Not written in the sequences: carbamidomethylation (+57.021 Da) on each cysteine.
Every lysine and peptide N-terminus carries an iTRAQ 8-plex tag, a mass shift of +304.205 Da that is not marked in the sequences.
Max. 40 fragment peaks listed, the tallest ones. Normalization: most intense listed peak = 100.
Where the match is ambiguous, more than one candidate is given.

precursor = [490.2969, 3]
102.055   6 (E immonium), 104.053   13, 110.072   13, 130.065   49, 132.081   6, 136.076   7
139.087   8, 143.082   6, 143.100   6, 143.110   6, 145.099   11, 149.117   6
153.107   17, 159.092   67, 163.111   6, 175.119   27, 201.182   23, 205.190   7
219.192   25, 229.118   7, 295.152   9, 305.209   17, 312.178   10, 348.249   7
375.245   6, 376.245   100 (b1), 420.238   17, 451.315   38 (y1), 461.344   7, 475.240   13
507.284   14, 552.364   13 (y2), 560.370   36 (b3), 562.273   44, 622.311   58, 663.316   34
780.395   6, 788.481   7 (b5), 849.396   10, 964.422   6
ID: ALALDETK, probability 99%
Calculated mass: 1467.8758 Da | Precursor mass error: -4.7 ppm | Share of listed intensity explained: 26% | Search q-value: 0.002 | Protein match: Cytosolic Fe-S cluster assembly factor NUBP1 homolog (C7M84_014450, A0A3R7LZH1) | Organism: Penaeus vannamei | Measured neutral mass: 1467.869 Da | Order taken from the database: L2-A3, L4-D5

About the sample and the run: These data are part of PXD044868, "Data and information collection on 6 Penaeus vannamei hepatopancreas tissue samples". Material from Penaeus vannamei was analysed. The sample: material: hepatopancreas; treatment: white spot syndrome virus infection; time: 12 h post infection. Proteolysis: trypsin. Acquisition was done on Q Exactive HF.